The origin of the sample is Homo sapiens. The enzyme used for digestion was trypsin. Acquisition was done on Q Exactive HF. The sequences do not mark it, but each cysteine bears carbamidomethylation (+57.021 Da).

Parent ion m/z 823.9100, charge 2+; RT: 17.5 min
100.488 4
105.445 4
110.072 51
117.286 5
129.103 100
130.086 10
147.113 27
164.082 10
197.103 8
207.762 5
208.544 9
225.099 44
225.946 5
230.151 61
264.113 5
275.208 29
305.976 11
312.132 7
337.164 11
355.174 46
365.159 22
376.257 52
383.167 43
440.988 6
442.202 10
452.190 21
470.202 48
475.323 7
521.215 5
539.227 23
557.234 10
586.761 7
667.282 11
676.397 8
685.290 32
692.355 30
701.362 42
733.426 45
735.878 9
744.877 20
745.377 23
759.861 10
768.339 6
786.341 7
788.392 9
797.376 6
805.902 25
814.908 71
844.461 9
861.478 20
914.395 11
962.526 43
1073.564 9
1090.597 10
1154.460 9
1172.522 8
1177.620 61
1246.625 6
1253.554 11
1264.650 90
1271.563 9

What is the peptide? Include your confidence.
ASSHSSQTQGGGSVTKK
Confidence: almost certain, 99%

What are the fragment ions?
  110.072 H immonium
  129.103 y1-18
  130.086 y1-17
  147.113 y1
  197.103 int SH-28
  225.099 int SH
  230.151 int TK
  275.208 y2
  312.132 int SSH
  355.174 a4
  365.159 b4-18
  376.257 y3
  383.167 b4
  442.202 a5
  452.190 b5-18
  470.202 b5
  475.323 y4
  539.227 b6-18
  557.234 b6
  586.761 b13^2+
  667.282 b7-18
  676.397 y7
  685.290 b7
  692.355 y14-18^2+
  701.362 y14^2+
  733.426 y8
  735.878 y15-18^2+
  744.877 y15^2+
  745.377 y15^2+ M+1
  768.339 b8-18
  786.341 b8
  788.392 y16^2+
  814.908 prec-18^2+
  844.461 y9-17
  861.478 y9
  914.395 b9
  962.526 y10
  1073.564 y11-17
  1090.597 y11
  1177.620 y12
  1246.625 y13-18
  1253.554 b14-18
  1264.650 y13
  1271.563 b14